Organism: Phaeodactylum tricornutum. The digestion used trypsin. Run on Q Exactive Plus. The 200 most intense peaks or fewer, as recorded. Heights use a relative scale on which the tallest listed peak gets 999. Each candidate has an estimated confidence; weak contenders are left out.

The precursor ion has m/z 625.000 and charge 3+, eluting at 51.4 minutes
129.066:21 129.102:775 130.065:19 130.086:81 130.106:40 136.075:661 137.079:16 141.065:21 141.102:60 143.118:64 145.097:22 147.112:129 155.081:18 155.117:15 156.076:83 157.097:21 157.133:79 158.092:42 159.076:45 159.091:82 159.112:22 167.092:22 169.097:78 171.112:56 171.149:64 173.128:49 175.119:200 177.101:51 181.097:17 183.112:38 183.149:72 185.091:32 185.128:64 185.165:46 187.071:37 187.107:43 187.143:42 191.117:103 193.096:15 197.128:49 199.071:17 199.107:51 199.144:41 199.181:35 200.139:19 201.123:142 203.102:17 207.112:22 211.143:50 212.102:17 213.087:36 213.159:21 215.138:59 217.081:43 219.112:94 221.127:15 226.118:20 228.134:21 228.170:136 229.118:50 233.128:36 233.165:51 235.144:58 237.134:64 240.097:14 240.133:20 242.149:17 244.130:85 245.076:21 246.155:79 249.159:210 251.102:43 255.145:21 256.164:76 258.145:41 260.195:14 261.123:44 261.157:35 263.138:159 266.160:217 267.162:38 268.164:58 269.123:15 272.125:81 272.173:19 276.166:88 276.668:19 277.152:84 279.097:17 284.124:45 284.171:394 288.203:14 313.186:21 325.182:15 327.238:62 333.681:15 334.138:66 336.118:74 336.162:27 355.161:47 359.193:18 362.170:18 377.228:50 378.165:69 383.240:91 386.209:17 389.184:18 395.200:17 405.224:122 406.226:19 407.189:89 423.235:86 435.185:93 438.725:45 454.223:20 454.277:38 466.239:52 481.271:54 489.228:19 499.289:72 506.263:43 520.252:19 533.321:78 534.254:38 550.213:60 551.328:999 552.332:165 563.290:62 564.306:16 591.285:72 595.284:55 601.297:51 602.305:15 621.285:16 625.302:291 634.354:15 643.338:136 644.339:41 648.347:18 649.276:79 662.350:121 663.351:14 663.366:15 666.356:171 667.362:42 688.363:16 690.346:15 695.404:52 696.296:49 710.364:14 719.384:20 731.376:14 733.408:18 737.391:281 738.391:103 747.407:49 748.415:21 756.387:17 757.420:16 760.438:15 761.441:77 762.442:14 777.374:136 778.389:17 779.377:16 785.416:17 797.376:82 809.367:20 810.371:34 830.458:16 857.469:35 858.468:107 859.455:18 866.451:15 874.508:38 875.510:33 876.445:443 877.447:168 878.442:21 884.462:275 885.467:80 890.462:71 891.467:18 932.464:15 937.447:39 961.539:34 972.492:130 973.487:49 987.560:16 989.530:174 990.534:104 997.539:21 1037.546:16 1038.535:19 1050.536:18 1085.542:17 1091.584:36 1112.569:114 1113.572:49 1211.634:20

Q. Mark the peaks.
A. y1+ at 147.112 | y2+ at 284.171 | y3+ at 383.240 | y4+ at 454.277 | y5+ at 551.328 | y5++ at 276.166 | y6+ at 666.356 | y6++ at 333.681 | y7+ at 737.391 | y8+ at 884.462 | y9+ at 997.539 | y10+ at 1112.569 | y11+ at 1211.634 | b2+ at 228.170 | b3+ at 327.238 | b5+ at 499.289 | b6+ at 662.350 | b8+ at 876.445 | b8++ at 438.725 | b9+ at 989.530 | b13++ at 710.364 | y1-H2O+ at 129.102 | y1-NH3+ at 130.086 | y2-H2O+ at 266.160 | y6-H2O+ at 648.347 | y7-H2O+ at 719.384 | y8-H2O+ at 866.451 | b2-NH3+ at 211.143 | b3-H2O++ at 155.117 | b5-H2O+ at 481.271 | b9-NH3+ at 972.492 | a6+ at 634.354 | a9+ at 961.539 | internal PA-CO at 141.102 | internal AV-CO at 143.118 | internal VG at 157.097 | internal AD-CO at 159.076 | internal PA at 169.097 | internal AV at 171.112 | internal DP-CO at 185.091 | internal AD at 187.071 | internal FA-CO at 191.117 | internal DI-CO at 201.123 | internal DP at 213.087 | internal FA at 219.112 | internal DI at 229.118 | internal IF-CO at 233.165 | internal YV-CO at 235.144 | internal VH at 237.134 | internal DY-CO at 251.102 | internal IF at 261.157 | internal YV at 263.138 | internal PAV at 268.164 | internal VGD at 272.125 | internal DY at 279.097 | internal ADP at 284.124 | internal FAD at 334.138 | internal GDY at 336.118 | internal ADPA at 355.161 | internal DYV at 378.165 | internal PAVH at 405.224 | internal VGDY at 435.185 | Imm-Y at 136.075 | y1-H2O+ isotope at 130.106 | Imm-Y isotope at 137.079 | y2-H2O+ isotope at 267.162 | y5++ isotope at 276.668 | internal PAVH isotope at 406.226 | y5+ isotope at 552.332 | b6+ isotope at 663.351 | y6+ isotope at 667.362 | y7+ isotope at 738.391 | b8+ isotope at 877.447 | y8+ isotope at 885.467 | b9-NH3+ isotope at 973.487 | b9+ isotope at 990.534 | y10+ isotope at 1113.572

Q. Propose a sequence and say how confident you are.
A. VKVGDYVDIFADPAVHK, very strong

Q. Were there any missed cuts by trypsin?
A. 1, located after K2.

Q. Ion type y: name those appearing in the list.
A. y1, y2, y3, y4, y5, y6, y7, y8, y9, y10 and y11.

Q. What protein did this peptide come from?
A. 60S ribosomal protein L21 (PTTT1_LOCUS7549, A0A8J9S110), residues 34 to 50.

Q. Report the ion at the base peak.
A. For m/z 551.328, the assignment is y5+: the last 5 residues (PAVHK), charge 1+.